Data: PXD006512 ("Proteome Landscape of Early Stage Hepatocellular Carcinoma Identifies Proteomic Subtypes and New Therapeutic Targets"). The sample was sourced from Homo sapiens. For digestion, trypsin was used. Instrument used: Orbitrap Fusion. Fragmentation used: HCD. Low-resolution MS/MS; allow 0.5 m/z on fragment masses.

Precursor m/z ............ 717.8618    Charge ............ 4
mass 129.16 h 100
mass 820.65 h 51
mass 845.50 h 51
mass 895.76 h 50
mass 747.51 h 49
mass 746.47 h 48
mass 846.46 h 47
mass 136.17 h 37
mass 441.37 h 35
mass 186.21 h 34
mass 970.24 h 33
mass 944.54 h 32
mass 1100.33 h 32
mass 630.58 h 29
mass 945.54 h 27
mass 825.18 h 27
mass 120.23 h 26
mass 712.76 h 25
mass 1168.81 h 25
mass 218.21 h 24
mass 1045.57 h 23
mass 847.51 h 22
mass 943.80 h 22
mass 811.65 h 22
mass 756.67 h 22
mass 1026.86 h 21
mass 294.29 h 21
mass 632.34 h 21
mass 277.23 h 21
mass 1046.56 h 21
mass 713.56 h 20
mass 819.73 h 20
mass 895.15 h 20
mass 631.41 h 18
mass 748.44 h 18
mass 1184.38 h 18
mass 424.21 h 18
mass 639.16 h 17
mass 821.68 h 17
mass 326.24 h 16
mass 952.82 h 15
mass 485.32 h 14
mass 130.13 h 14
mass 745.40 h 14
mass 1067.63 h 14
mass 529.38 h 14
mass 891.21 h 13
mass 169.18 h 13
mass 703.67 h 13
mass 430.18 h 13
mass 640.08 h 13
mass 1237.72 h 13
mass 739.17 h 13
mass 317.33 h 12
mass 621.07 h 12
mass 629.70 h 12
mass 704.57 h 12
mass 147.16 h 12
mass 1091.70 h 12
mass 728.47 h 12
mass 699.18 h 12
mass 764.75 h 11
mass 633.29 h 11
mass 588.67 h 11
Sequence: none found
Neutral mass: 2867.418 Da